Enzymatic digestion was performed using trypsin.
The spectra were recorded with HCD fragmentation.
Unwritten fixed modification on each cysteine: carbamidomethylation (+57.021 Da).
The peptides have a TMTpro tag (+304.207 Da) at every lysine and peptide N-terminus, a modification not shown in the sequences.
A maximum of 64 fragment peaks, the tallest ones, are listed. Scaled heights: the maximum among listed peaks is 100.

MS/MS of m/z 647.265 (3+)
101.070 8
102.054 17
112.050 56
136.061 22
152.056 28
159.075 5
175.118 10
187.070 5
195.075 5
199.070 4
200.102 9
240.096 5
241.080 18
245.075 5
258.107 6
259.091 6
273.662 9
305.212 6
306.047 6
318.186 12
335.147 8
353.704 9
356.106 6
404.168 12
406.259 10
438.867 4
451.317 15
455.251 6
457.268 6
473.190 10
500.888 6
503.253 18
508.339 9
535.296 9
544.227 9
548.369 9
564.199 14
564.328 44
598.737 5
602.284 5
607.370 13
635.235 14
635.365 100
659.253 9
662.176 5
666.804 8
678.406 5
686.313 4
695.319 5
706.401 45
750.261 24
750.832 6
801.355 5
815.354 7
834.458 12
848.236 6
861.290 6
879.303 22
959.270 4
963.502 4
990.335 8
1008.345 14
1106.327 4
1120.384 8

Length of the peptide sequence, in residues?
Residue count: 14.

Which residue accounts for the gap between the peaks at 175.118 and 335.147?
A difference of 160.029 is observed; it matches cysteine (C) with carbamidomethylation, residue mass 160.031.

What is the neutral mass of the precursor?
1938.773 Da, i.e. (m/z − 1.00728) × 3.

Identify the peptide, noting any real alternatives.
{"TTGAAQEEDACS[Phospho]CR": "confident, 99%"}

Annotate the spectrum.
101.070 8 immonium Q
102.054 17 immonium E
112.050 56 none
136.061 22 none
152.056 28 none
159.075 5 internal TG
175.118 10 y1
187.070 5 internal DA
195.075 5 none
199.070 4 none
200.102 9 internal AQ
240.096 5 internal QE-18
241.080 18 internal EE-18
245.075 5 internal ED
258.107 6 internal QE
259.091 6 internal EE
273.662 9 none
305.212 6 intact tag
306.047 6 none
318.186 12 none
335.147 8 y2
353.704 9 none
356.106 6 none
404.168 12 y3-98
406.259 10 b1
438.867 4 none
451.317 15 none
455.251 6 none
457.268 6 none
473.190 10 none
500.888 6 none
503.253 18 none
508.339 9 none
535.296 9 none
544.227 9 none
548.369 9 none
564.199 14 y4-98
564.328 44 b3
598.737 5 none
602.284 5 none
607.370 13 a4
635.235 14 y5-98
635.365 100 b4
659.253 9 none
662.176 5 y4
666.804 8 none
678.406 5 a5
686.313 4 none
695.319 5 none
706.401 45 b5
750.261 24 y6-98
750.832 6 none
801.355 5 none
815.354 7 none
834.458 12 b6
848.236 6 y6
861.290 6 none
879.303 22 y7-98
959.270 4 y7-18
963.502 4 b7
990.335 8 none
1008.345 14 y8-98
1106.327 4 y8
1120.384 8 none

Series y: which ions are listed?
y1, y2, y4, y6 and y8.

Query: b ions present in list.
b1, b3, b4, b5, b6 and b7.